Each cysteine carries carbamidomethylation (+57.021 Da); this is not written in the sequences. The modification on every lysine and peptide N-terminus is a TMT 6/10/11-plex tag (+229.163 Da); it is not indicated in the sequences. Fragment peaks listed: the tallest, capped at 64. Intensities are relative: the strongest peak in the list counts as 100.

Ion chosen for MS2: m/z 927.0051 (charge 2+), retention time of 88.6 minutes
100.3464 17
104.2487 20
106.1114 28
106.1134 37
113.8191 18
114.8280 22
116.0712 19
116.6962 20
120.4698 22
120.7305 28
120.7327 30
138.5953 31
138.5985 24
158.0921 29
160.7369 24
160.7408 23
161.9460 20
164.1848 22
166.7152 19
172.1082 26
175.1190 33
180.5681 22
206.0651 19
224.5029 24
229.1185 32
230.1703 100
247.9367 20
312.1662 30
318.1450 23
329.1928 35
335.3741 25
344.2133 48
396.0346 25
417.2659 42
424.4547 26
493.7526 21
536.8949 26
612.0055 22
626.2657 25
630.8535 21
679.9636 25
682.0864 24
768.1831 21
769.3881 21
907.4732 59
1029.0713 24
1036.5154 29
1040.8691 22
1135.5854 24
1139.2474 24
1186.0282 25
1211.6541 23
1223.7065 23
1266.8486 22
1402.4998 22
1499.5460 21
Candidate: NTFSLDEVLLYPGR (probable)
Mods: only the fixed ones
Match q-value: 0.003
Species: Drosophila melanogaster
Neutral mass: 1851.996 Da
Fragment matches:
100.3464 17 ?
104.2487 20 ?
106.1114 28 ?
106.1134 37 ?
113.8191 18 ?
114.8280 22 ?
116.0712 19 ?
116.6962 20 ?
120.4698 22 ?
120.7305 28 ?
120.7327 30 ?
138.5953 31 ?
138.5985 24 ?
158.0921 29 y1-NH3+
160.7369 24 ?
160.7408 23 ?
161.9460 20 ?
164.1848 22 ?
166.7152 19 ?
172.1082 26 ?
175.1190 33 y1+
180.5681 22 ?
206.0651 19 ?
224.5029 24 ?
229.1185 32 ?
230.1703 100 cleaved tag
247.9367 20 ?
312.1662 30 y3-NH3+
318.1450 23 int. YPG
329.1928 35 y3+
335.3741 25 ?
344.2133 48 b1+
396.0346 25 ?
417.2659 42 a2+
424.4547 26 ?
493.7526 21 ?
536.8949 26 ?
612.0055 22 ?
626.2657 25 ?
630.8535 21 ?
679.9636 25 ?
682.0864 24 ?
768.1831 21 ?
769.3881 21 ?
907.4732 59 b6+
1029.0713 24 ?
1036.5154 29 b7+
1040.8691 22 ?
1135.5854 24 b8+
1139.2474 24 ?
1186.0282 25 ?
1211.6541 23 ?
1223.7065 23 ?
1266.8486 22 ?
1402.4998 22 ?
1499.5460 21 ?

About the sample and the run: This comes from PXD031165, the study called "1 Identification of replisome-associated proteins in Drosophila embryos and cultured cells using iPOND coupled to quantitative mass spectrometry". The sample was obtained from Drosophila melanogaster. iPOND (isolation of proteins on nascent DNA) coupled to TMT quantitative proteomics was used to identify replication fork-associated proteins in post-MZT Drosophila embryos and cultured S2 cells. EdU pulse-labelled samples were compared with thymidine chase controls across biological replicates multiplexed in one TMT experiment per system. Sample conditions: material: whole embryos; time: 3-5 h after egg laying (post-MZT); extract: iPOND streptavidin pull-down of EdU-labelled nascent chromatin; multiplexed conditions: EdU pulse and thymidine chase replicates. The digestion used trypsin. Fragment ions were generated by HCD.